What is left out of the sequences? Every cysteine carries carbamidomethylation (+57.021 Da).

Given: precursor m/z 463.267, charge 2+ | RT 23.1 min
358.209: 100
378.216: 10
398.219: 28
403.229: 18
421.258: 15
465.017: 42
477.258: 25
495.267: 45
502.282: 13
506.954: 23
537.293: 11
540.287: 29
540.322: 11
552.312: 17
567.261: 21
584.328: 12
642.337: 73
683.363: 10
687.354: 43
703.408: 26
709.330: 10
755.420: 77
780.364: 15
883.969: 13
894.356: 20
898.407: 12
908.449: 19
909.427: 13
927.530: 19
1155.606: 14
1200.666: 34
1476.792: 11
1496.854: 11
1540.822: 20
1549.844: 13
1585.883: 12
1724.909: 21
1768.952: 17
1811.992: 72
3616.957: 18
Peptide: GLLFHPGGK [fair, 65%] / GLIFHPGGK [speculative, 35%]
The sequence fits with Ile and with Leu.
Precursor neutral mass: 924.519 Da
Fragment ions, assuming the first:
358.209 → y4
378.216 → y7^2+
398.219 → int LFH
495.267 → y5
642.337 → y6
755.420 → y7

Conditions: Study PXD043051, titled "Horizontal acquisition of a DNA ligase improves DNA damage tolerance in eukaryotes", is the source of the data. Organism of origin: Adineta vaga. Sample conditions: material: whole animal soluble protein extract. Digestion of the proteins employed trypsin. Instrument of acquisition: timsTOF Pro.